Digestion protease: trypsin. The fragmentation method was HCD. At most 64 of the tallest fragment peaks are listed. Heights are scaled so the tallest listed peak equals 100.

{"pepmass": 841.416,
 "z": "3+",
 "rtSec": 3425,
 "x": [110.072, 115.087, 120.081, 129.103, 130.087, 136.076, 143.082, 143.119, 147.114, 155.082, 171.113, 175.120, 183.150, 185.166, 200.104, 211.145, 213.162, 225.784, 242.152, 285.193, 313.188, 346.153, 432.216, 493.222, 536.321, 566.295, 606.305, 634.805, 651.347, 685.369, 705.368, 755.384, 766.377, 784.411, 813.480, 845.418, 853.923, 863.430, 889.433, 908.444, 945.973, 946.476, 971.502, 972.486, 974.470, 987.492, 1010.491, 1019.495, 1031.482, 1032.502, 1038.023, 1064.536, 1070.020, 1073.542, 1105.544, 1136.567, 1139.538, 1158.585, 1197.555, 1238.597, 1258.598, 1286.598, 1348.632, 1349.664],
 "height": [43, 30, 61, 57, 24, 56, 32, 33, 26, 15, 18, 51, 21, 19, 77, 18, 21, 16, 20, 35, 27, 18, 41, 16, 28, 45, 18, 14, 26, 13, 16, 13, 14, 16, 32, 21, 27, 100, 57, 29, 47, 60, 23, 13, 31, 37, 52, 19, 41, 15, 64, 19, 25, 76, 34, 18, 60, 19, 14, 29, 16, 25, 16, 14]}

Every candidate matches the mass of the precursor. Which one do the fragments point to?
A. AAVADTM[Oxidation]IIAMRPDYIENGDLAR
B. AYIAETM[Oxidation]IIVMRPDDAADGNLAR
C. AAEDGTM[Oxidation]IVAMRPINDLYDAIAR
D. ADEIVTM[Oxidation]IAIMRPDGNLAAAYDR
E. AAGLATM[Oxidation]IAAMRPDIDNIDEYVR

AAGLATM[Oxidation]IAAMRPDIDNIDEYVR, candidate E. For the b and y ions, the match counts are 5 for A, 1 for B, 2 for C, 3 for D and 14 for E.

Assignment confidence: 99%
Matched peaks: {"200.10": "b3", "1073.54": "y19-CH4SO 2+", "1038.02": "y18-CH4SO 2+", "946.48": "y16 2+ 13C", "889.43": "y15 2+", "136.08": "immonium Y", "1010.49": "y17-H2O 2+", "175.12": "y1", "945.97": "y16 2+", "566.30": "y4", "987.49": "y17-CH4SO 2+", "285.19": "a4", "1105.54": "y19 2+", "143.08": "b2", "115.09": "a2", "908.44": "y7", "853.92": "y14 2+", "313.19": "b4", "1070.02": "y18 2+", "242.15": "AGL internal", "1019.50": "y17 2+", "1136.57": "y9", "1348.63": "y11"}